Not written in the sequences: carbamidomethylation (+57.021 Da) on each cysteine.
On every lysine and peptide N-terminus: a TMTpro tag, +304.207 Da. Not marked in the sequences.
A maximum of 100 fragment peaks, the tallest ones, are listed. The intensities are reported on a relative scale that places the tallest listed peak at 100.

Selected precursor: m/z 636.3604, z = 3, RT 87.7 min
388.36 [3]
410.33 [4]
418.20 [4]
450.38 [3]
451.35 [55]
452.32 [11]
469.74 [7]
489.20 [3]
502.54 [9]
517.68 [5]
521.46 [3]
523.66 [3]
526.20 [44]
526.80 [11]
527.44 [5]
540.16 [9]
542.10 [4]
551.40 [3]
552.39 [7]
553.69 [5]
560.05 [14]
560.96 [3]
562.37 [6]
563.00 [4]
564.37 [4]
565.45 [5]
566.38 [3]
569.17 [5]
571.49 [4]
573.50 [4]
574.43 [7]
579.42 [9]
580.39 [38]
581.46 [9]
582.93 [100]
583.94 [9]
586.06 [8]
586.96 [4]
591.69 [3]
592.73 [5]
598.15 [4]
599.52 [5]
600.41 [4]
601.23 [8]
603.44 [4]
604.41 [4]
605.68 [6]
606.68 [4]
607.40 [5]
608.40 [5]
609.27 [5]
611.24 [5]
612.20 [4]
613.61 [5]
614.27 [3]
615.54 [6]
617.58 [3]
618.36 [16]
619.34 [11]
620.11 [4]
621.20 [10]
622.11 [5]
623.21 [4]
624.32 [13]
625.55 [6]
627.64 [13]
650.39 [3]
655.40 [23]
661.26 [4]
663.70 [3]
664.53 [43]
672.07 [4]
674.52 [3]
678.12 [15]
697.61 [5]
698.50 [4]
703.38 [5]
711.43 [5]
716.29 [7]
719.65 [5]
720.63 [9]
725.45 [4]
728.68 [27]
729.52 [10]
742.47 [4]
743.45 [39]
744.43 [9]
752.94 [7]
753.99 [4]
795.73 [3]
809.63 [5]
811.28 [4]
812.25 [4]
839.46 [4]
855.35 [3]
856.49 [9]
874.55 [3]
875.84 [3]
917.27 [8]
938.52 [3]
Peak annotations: 582.93 (b8++), 451.35 (y1), 526.20 (b7++), 664.53 (b9++), 743.45 (y3), 580.39 (y2), 655.40 (b9-H2O++), 627.64 (y8++), 452.32 (y1 iso1), 581.46 (y2 iso1), 744.43 (y3 iso1), 856.49 (y4), 938.52 (b6)
Peptide call: MSMVANLLYEK
Reliability: 0.99
PTMs: only the fixed ones
Theoretical neutral mass: 1906.0553 Da
Precursor error: +2.1 ppm
Organism: Homo sapiens
Order taken from the database: M1-M3, V4-N6

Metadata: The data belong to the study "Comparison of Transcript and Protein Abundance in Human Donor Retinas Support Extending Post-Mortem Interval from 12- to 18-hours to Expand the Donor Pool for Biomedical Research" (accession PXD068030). The sample material stems from Homo sapiens. Sample conditions: material: retina (macular punch inferior to fovea); mixed in multiplex: post-mortem interval 12 h and 18 h, 7 donors; fraction: high pH fraction 34% acetonitrile. The digest was prepared with trypsin. Spectra were acquired by CID fragmentation; the instrument was Orbitrap Eclipse. Expect fragment mass errors of up to 0.5 m/z.